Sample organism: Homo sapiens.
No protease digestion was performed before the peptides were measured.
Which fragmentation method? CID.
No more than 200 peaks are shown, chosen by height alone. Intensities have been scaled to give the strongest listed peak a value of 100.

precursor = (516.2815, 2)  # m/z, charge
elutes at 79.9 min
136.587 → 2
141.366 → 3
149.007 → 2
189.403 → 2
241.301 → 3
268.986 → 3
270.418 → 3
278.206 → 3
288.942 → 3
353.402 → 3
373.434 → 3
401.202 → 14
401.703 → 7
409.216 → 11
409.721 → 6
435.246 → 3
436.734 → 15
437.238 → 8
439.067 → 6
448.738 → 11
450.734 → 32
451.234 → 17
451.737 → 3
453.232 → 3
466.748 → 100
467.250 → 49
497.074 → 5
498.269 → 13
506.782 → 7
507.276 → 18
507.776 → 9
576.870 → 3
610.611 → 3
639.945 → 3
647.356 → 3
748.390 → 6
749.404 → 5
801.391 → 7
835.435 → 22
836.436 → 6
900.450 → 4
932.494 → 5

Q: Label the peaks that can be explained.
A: [(466.748, "y8^2"), (467.250, "y8^2+i"), (450.734, "b8^2"), (835.435, "y7"), (507.276, "precursor-H2O^2"), (451.234, "b8^2+i"), (401.202, "b7^2"), (409.216, "y7-H2O^2"), (507.776, "precursor-H2O^2+i"), (801.391, "b7"), (401.703, "b7^2+i"), (836.436, "y7+i"), (748.390, "y6"), (409.721, "y7-H2O^2+i"), (932.494, "y8"), (900.450, "b8"), (647.356, "y5"), (451.737, "b8^2+2i")]

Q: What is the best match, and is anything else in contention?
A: VPSTERMVL
Certainty: high, 99%

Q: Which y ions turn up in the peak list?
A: y5, y6, y7 and y8.